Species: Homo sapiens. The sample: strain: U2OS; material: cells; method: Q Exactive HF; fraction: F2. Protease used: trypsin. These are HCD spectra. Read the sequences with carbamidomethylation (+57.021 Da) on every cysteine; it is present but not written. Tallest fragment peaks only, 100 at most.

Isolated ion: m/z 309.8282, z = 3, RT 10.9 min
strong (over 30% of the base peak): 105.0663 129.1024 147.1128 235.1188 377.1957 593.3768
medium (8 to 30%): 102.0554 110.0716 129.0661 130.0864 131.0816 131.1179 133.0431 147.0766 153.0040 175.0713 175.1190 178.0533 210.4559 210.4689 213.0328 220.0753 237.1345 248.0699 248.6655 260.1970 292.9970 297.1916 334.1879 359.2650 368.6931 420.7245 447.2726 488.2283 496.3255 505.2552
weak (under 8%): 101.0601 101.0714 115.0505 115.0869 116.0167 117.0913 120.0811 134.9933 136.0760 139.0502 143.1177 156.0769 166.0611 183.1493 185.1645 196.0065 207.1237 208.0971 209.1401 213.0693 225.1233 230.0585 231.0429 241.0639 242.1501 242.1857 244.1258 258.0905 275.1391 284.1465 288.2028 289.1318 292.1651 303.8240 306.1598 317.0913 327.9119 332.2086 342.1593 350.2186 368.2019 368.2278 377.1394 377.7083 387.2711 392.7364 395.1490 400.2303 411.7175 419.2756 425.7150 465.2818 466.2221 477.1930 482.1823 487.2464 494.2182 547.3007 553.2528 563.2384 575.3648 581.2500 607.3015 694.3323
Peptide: SSCPHVLK (99%)
PTMs: only the fixed ones
Elemental formula: C39H66N12O12S
Monoisotopic mass: 926.4644 Da
Error: -1.7 ppm
Source protein: Zinc finger protein 106 (ZNF106, Q9H2Y7)
Residues: 508-515
Observed mass: 926.463 Da
Peak identities: 147.11 [y1], 260.20 [y2], 359.27 [y3], 496.33 [y4], 248.67 [y4^2], 593.38 [y5], 297.19 [y5^2], 420.72 [y7^2], 175.07 [b2], 129.10 [y1-18], 130.09 [y1-17], 242.19 [y2-18], 368.69 [y6-17^2], 411.72 [y7-18^2], 317.09 [b3-18], 147.08 [a2], 303.82 [prec-18^3], 334.19 [internal PHV], 350.22 [internal HVL], 395.15 [internal CPH], 447.27 [internal PHVL], 482.18 [internal SCPH], 494.22 [internal CPHV], 110.07 [H immonium], 133.04 [C(cam) immonium]